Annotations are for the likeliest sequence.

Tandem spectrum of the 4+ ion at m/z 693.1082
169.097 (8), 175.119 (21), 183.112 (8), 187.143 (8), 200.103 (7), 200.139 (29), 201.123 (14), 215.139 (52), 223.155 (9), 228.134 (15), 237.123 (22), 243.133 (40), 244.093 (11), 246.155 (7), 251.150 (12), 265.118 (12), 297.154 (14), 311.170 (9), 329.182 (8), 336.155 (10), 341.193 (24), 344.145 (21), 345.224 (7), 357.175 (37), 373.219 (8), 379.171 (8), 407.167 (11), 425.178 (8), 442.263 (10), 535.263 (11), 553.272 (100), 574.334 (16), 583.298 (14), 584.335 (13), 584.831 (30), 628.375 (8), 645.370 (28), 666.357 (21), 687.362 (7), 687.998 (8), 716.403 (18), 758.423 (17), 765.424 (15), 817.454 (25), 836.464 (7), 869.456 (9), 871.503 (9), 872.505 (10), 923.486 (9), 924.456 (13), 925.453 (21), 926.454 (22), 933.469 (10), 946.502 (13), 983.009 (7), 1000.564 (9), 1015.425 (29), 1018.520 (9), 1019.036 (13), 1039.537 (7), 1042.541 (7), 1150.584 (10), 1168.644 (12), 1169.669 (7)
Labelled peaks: 341.193 is y3 +GHK, 553.272 is y5 +PD, 666.357 is y6 +I, 765.424 is y7 +V, 836.464 is y8 +A, 923.486 is y9 +S, 933.469 is y18^2, 983.009 is y19^2 +V, 1018.520 is y20^2 +A, 1150.584 is y22^2 +TY, 243.133 is b2 +IE, 357.175 is b3 +N, 535.263 is y5-18, 215.139 is a2, 329.182 is a3, 244.093 is internal DGA, 336.155 is internal TYA, 407.167 is internal PDGH
Assignment: IENITYAVEGRPLFDGASAVIPDGHK
Estimated probability: 90%
Mods: none
Elemental formula: C124H193N33O39
Theoretical neutral mass: 2768.4133 Da
Error: -3.5 ppm
Cleavages seen: 12 of 25
Protein: ABC transporter, ATP-binding protein (SPO2446, Q5LQP2)
Protein positions: 4-29
Neutral mass: 2768.404 Da

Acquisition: Organisms in this study: Alteromonas macleodii and Ruegeria pomeroyi DSS-3. The proteins underwent trypsin digestion. For these measurements the instrument was Orbitrap Fusion.